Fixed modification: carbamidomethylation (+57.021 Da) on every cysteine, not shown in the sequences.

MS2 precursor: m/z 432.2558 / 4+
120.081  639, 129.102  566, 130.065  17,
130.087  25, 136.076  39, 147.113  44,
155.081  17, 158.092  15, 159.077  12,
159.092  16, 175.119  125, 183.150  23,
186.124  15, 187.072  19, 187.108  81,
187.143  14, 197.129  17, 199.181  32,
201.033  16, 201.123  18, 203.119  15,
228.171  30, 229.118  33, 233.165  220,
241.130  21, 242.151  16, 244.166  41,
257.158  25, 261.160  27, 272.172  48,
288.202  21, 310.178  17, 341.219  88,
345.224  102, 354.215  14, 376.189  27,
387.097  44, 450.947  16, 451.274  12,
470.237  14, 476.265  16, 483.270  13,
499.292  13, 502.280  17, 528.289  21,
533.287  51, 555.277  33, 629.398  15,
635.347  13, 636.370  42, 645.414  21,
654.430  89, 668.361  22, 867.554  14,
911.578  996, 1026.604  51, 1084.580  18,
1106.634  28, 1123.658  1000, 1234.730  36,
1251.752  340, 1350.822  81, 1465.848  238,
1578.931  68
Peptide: FIDVKPDTRPVIAVR (near certain)
Calculated monoisotopic mass: 1724.9937 Da; Matched intensity: 73%; Backbone bonds with an ion: 10 of 14; Protein's organism: Nematostella vectensis; Neutral mass: 1724.994 Da; Stretches of unproven order: T8-R9, P10-I12, A13-V14
Annotation: imm. F 120.081, y1-NH3 158.092, y1 175.119, internal PV 197.129, internal ID-CO 201.123, internal VK 228.171, internal ID 229.118, a2 233.165, y2-NH3 257.158, b2 261.160, y3 345.224, b3 376.189, y12+++ 450.947, internal PDTR 470.237, y6 654.430, y8 911.578, y9 1026.604, y10-NH3 1106.634, y10 1123.658, y11-NH3 1234.730, y11 1251.752, y12 1350.822, y13 1465.848, y14 1578.931

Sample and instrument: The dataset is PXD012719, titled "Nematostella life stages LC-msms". Sample species: Nematostella vectensis. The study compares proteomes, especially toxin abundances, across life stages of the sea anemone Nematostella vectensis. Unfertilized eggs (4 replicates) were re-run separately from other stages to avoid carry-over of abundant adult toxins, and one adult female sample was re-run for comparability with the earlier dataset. Protease for the digest: trypsin. Mass spectrometer used: Q Exactive. Charge deconvolution was applied to those fragments whose charge was readable.